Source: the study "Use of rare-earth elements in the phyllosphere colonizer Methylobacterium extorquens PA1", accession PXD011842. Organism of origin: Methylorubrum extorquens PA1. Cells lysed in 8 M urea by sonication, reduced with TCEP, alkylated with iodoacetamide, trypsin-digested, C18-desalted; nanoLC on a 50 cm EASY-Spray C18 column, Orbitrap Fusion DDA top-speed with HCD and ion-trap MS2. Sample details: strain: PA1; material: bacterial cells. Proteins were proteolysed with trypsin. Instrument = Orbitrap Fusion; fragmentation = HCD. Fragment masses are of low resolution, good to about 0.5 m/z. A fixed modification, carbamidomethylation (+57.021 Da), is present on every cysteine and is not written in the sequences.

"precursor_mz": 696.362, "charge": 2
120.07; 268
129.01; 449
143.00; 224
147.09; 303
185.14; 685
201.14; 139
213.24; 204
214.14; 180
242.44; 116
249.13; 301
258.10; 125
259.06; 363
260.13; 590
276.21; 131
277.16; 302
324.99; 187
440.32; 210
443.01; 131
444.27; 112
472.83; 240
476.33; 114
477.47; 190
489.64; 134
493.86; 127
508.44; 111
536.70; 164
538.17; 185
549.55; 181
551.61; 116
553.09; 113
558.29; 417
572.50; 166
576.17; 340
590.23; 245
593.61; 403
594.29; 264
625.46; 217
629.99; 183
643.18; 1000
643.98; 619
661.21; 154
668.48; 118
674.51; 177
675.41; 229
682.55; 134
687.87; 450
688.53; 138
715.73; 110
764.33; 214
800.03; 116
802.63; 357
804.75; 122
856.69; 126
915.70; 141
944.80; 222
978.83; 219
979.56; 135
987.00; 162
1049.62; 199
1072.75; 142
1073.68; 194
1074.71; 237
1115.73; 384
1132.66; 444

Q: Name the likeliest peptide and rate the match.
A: {"FEEALKNGAGDLK": "confident"}

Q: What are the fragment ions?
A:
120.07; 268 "none"
129.01; 449 "y(1)-H2O"
143.00; 224 "none"
147.09; 303 "y(1)"
185.14; 685 "none"
201.14; 139 "none"
213.24; 204 "none"
214.14; 180 "none"
242.44; 116 "none"
249.13; 301 "a(2)"
258.10; 125 "none"
259.06; 363 "b(2)-H2O"
260.13; 590 "y(2)"
276.21; 131 "none"
277.16; 302 "b(2)"
324.99; 187 "none"
440.32; 210 "none"
443.01; 131 "none"
444.27; 112 "none"
472.83; 240 "none"
476.33; 114 "none"
477.47; 190 "b(4)"
489.64; 134 "none"
493.86; 127 "y(10)++"
508.44; 111 "none"
536.70; 164 "none"
538.17; 185 "none"
549.55; 181 "none"
551.61; 116 "none"
553.09; 113 "none"
558.29; 417 "y(11)++"
572.50; 166 "none"
576.17; 340 "none"
590.23; 245 "b(5)"
593.61; 403 "none"
594.29; 264 "none"
625.46; 217 "none"
629.99; 183 "none"
643.18; 1000 "none"
643.98; 619 "none"
661.21; 154 "none"
668.48; 118 "none"
674.51; 177 "y(7)"
675.41; 229 "none"
682.55; 134 "none"
687.87; 450 "none"
688.53; 138 "none"
715.73; 110 "none"
764.33; 214 "none"
800.03; 116 "none"
802.63; 357 "y(8)"
804.75; 122 "none"
856.69; 126 "none"
915.70; 141 "y(9)"
944.80; 222 "none"
978.83; 219 "none"
979.56; 135 "none"
987.00; 162 "none"
1049.62; 199 "none"
1072.75; 142 "none"
1073.68; 194 "none"
1074.71; 237 "none"
1115.73; 384 "y(11)"
1132.66; 444 "b(11)"

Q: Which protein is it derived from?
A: Toluene tolerance protein (BK022_15505, A0A1S1P7T9), residues 43 to 55; it is shared, with other genes numbering 1.

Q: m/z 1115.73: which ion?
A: The m/z 1115.73 peak is y(11), meaning the last 11 residues (EALKNGAGDLK), charge 1+.

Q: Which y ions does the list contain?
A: y1, y2, y7, y8, y9, y10 and y11.